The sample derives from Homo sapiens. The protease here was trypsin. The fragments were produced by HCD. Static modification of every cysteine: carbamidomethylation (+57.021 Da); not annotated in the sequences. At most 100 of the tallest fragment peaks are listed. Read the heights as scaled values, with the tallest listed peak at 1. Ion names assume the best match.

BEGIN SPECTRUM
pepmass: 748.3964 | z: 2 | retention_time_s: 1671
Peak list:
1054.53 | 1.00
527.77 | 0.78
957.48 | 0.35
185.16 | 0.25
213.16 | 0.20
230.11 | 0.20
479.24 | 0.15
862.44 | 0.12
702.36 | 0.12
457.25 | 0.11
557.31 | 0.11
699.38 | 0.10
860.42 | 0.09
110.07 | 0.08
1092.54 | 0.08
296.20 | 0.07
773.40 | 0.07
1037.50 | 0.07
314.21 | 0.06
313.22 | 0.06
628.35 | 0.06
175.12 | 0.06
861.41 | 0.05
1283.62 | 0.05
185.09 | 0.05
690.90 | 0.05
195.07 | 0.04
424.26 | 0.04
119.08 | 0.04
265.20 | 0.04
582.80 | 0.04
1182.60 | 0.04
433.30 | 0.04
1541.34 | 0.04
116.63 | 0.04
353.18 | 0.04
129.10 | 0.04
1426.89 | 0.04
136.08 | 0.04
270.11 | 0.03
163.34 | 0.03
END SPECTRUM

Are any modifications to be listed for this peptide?
No, nothing to report.

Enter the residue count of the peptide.
Residue count: 15.

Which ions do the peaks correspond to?
175.12	y1 +R
457.25	y4 +PGQ
702.36	y7 +SGT
773.40	y8 +A
860.42	y9 +S
957.48	y10 +P
479.24	y10 2+
1054.53	y11 +P
527.77	y11 2+
1182.60	y12 +Q
1283.62	y13 +T
213.16	b2 +VL
314.21	b3 +T
1037.50	y11-NH3
582.80	y12-H2O 2+
296.20	b3-H2O
424.26	b4-H2O
185.16	a2
185.09	internal PS
230.11	internal TQ

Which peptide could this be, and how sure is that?
VLTQPPSASGTPGQR
Match confidence: very strong, 99%
Not ruled out: none

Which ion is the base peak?
The identity of the m/z 1054.53 peak is y11: the last 11 residues (PPSASGTPGQR), charge 1+.